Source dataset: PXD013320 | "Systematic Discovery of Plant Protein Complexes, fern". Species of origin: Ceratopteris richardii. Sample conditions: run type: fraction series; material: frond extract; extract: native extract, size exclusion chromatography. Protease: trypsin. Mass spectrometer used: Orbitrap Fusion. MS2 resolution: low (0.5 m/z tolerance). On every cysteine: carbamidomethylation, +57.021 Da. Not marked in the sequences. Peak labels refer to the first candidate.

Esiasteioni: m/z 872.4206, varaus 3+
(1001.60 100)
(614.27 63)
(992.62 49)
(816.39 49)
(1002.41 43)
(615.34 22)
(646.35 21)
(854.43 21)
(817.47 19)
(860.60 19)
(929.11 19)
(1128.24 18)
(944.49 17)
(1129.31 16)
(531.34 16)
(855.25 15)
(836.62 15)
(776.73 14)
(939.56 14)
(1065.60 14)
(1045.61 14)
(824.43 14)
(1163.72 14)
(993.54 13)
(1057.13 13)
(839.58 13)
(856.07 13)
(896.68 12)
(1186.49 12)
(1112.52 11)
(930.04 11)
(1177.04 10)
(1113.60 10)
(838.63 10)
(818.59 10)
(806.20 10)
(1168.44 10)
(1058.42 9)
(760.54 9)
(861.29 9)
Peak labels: 531.34 (y(5)), 646.35 (y(6) +D), 816.39 (y(8) +GL), 944.49 (y(9) +Q), 1045.61 (y(10) +T), 896.68 (y(18)++), 1001.60 (y(20)++ +PI), 1065.60 (y(21)++ +Q), 614.27 (b(6)), 824.43 (b(8) +PI), 939.56 (b(9) +D), 836.62 (b(17)++), 929.11 (b(19)++ +QG), 1128.24 (b(23)++), 1163.72 (b(24)++ +A), 992.62 (y(20)-H2O++), 615.34 (b(6) isotope), 817.47 (y(8) isotope)
Possible peptides: {"VDTGLQPIDGTDGETATQGLDGLADR": "probable"}
Formula: C107H175N31O45; Neutral mass: 2614.240 Da